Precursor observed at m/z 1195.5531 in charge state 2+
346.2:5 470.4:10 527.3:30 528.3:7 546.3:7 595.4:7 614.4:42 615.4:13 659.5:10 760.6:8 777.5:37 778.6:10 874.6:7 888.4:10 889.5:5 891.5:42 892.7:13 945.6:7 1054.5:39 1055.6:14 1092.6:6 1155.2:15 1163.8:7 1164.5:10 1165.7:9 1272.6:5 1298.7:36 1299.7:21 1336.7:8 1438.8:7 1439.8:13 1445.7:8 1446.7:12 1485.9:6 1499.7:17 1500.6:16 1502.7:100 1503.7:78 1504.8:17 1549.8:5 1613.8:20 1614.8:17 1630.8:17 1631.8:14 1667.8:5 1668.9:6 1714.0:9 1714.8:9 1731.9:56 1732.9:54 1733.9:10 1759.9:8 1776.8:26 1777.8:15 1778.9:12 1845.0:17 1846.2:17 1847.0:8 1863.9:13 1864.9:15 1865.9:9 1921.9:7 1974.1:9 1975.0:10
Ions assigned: 470.4 -> y4 | 527.3 -> y5 | 614.4 -> y6 | 777.5 -> y7 | 891.5 -> y8 | 1054.5 -> y9 | 1298.7 -> y11 | 1445.7 -> y12 | 1502.7 -> y13 | 1630.8 -> y14 | 1731.9 -> y15 | 1845.0 -> y16 | 1974.1 -> y17 | 346.2 -> b3 | 546.3 -> b5 | 659.5 -> b6 | 760.6 -> b7 | 888.4 -> b8 | 945.6 -> b9 | 1092.6 -> b10 | 1336.7 -> b12 | 1499.7 -> b13 | 1613.8 -> b14 | 1776.8 -> b15 | 1863.9 -> b16 | 874.6 -> y8-NH3 | 1759.9 -> b15-NH3 | 615.4 -> y6 iso1 | 778.6 -> y7 iso1 | 889.5 -> b8 iso1 | 892.7 -> y8 iso1 | 1055.6 -> y9 iso1 | 1299.7 -> y11 iso1 | 1500.6 -> b13 iso1 | 1503.7 -> y13 iso1 | 1614.8 -> b14 iso1 | 1631.8 -> y14 iso1 | 1732.9 -> y15 iso1 | 1777.8 -> b15 iso1 | 1846.2 -> y16 iso1 | 1864.9 -> b16 iso1 | 1975.0 -> y17 iso1
Putative peptide: M[Oxidation]VVAEITQGM[Oxidation]DEYNYSGPVVR
Match probability: 99%
Modifications: oxidation on M1 and oxidation on M10
Formula: C102H160N26O36S2
Calculated monoisotopic mass: 2389.0930 Da
Cleavages seen: 14 of 20
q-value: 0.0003
Protein's organism: Mesomycoplasma hyopneumoniae
Precursor neutral mass: 2389.092 Da

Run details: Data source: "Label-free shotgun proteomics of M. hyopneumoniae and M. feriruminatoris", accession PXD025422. The study's record names Mesomycoplasma hyopneumoniae 232 and Mycoplasma feriruminatoris. Sample details: strain: 232; material: cells; medium: Hayflick medium without glucose with 0.5% sodium pyruvate; time: 48 h growth. The proteins were cleaved with trypsin. Note that the data were acquired on LTQ Orbitrap Velos with CID fragmentation. Fragment m/z values are accurate only to about 0.5.